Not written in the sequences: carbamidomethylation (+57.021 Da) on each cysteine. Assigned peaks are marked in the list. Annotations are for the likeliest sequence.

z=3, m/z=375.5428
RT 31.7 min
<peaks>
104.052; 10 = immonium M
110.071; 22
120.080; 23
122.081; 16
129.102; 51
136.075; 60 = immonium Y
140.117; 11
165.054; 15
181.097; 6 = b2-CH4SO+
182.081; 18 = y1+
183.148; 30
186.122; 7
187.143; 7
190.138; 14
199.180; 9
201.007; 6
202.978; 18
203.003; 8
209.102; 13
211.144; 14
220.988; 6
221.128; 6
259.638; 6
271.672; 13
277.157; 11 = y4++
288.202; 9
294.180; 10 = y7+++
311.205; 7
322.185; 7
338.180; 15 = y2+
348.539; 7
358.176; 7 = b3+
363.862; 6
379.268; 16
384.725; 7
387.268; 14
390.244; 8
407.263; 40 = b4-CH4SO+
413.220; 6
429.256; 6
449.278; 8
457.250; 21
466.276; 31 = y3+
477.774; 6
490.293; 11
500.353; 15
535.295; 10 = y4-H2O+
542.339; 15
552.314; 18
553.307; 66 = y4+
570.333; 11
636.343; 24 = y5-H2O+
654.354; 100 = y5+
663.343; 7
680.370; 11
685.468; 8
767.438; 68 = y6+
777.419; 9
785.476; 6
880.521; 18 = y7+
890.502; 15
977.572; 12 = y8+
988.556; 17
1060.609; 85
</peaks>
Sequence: M[+15.9949]PIITSKRY
Estimated confidence: 99%
Not ruled out: nothing close
Calculated mass: 1123.6060 Da
Error: +0.5 ppm
Cleavages seen: 8 of 8
Protein: tRNA-splicing endonuclease subunit Sen2 (TSEN2, Q8NCE0)
Precursor neutral mass: 1123.607 Da

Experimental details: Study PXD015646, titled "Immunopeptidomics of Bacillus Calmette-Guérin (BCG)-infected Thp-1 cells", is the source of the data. The sample: organism: Homo sapiens infected with Mycobacterium bovis BCG; strain: THP-1; material: macrophage-like cells (PMA-differentiated); treatment: infection with BCG-GFP; extract: HLA class I-bound peptides (W6/32 immunoprecipitation); fraction: pooled odd HPLC fractions. These are peptides measured without any protease digest. Measurements were performed with Orbitrap Fusion Lumos as the instrument.